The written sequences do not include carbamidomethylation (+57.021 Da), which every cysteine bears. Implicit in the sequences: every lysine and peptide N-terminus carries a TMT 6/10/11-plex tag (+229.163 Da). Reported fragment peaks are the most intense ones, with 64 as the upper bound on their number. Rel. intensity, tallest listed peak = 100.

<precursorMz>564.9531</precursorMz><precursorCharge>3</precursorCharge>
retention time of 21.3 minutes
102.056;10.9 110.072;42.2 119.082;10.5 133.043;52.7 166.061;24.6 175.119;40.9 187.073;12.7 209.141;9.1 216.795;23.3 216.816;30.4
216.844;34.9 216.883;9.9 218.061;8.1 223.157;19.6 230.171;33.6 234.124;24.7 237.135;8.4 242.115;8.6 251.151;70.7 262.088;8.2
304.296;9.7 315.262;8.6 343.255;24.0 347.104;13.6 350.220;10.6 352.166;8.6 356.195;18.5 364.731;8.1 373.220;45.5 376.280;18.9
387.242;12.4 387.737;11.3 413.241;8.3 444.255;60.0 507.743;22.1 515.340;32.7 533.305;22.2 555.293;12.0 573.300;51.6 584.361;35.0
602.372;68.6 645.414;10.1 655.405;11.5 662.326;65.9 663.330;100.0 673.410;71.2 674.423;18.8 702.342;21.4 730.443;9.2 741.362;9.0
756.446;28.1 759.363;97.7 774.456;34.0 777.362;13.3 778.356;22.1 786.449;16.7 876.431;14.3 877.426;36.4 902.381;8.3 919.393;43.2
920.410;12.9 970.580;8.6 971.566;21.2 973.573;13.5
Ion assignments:
| m/z | ion |
|---|---|
| 175.119 | y1 +R |
| 373.220 | y3 +PT |
| 444.255 | y4 +A |
| 573.300 | y5 +E |
| 702.342 | y6 +E |
| 759.363 | y7 +G |
| 919.393 | y8 +C |
| 343.255 | b1 +I |
| 515.340 | b3 +TA |
| 602.372 | b4 +S |
| 673.410 | b5 +A |
| 774.456 | b6 +T |
| 356.195 | y3-NH3 |
| 555.293 | y5-H2O |
| 584.361 | b4-H2O |
| 655.405 | b5-H2O |
| 756.446 | b6-H2O |
| 315.262 | a1 |
| 645.414 | a5 |
| 187.073 | int GE |
| 218.061 | int CG |
| 262.088 | int TC |
| 347.104 | int CGE |
| 102.056 | immonium E |
| 133.043 | immonium C(cam) |
| 230.171 | cleaved tag |
Candidate: ITASATCGEEAPTR
How sure: 0.99
Calculated monoisotopic mass: 1691.8351 Da
Precursor mass error: +1.4 ppm
Intensity explained: 51%
Bond coverage: 11 of 13
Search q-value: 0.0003
Protein match: Laminin subunit alpha-5 (Lama5, F1MAN8)
Organism: Rattus norvegicus
Measured neutral mass: 1691.837 Da

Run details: The sample analysed here came from Rattus norvegicus. Proteins were subjected to digestion with trypsin. Tandem mass spectra were obtained on Q Exactive HF by means of HCD fragmentation.